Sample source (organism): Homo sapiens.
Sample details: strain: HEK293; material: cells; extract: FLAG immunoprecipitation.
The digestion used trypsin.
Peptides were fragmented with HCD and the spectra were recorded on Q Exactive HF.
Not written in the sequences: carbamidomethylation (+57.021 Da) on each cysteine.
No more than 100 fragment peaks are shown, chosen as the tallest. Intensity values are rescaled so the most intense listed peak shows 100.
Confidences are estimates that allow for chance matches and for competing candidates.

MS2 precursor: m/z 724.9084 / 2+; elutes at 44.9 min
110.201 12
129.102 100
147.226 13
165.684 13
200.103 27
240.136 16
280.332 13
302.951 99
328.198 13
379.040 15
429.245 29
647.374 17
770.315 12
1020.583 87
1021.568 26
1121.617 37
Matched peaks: 647.374 (y7); 1020.583 (y10); 1121.617 (y11); 200.103 (b2); 328.198 (b3); 429.245 (b4); 129.102 (y1-H2O)
Sequences that fit:
1) AQKTPYIVLSGSGK: fairly confident
Mods: none
Chemical formula: C65H109N17O20
Calculated mass: 1447.8035 Da
Share of listed intensity explained: 59%
Cleavages seen: 4 of 13
Organism: Homo sapiens